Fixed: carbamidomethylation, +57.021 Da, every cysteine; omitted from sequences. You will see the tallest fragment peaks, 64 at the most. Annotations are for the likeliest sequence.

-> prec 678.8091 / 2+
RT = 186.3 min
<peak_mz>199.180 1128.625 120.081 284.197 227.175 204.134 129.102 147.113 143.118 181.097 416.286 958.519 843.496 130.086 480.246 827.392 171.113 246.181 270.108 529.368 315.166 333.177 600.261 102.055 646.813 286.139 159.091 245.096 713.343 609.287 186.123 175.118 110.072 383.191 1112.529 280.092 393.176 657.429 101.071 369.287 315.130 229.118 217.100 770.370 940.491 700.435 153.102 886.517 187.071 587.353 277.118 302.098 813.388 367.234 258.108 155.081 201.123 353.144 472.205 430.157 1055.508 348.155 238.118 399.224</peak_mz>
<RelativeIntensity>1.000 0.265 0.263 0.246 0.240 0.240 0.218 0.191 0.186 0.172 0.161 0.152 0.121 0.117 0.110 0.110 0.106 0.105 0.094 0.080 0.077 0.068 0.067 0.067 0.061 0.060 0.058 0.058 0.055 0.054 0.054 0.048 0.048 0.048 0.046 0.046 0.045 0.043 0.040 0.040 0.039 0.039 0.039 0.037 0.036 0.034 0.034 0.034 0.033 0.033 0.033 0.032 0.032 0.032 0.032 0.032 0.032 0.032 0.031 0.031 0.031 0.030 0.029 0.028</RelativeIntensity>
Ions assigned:
102.055  E immonium
120.081  F immonium
129.102  y1-H2O
130.086  y1-NH3
147.113  y1
181.097  b2-CH4SO
186.123  y2-H2O
204.134  y2
217.100  a2
238.118  b3-CH4SO
245.096  b2
270.108  internal PGD
286.139  internal GDL
315.166  y3-H2O
333.177  y3
348.155  internal FAE
353.144  b4-CH4SO
383.191  internal PGDL
480.246  y4
609.287  y5
646.813  prec-CH4SO^2+
827.392  y7
1055.508  y9
1112.529  y10
Peptide call: M[Oxidation]PGDLFAEFEGK
Certainty: confident, 99%
Not ruled out: none found
Modified residues: oxidation on M1 | Formula: C61H89N13O20S | Monoisotopic mass: 1355.6068 Da | Cleavages seen: 8 of 11 | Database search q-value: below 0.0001 | Protein: oxoglutarate dehydrogenase (succinyl-transferring) (sucA, A0ABR4RIU2) | Protein's organism: Bordetella bronchiseptica | Neutral mass: 1355.604 Da | Order taken from the database: M1-P2, D4-L5, F6-A7

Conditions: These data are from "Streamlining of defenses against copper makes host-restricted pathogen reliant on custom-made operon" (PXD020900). The origin of the sample is Bordetella bronchiseptica. Experimental condition: material: cells; medium: Stainer-Scholte medium. The proteins had been digested by trypsin. Recorded on Q Exactive.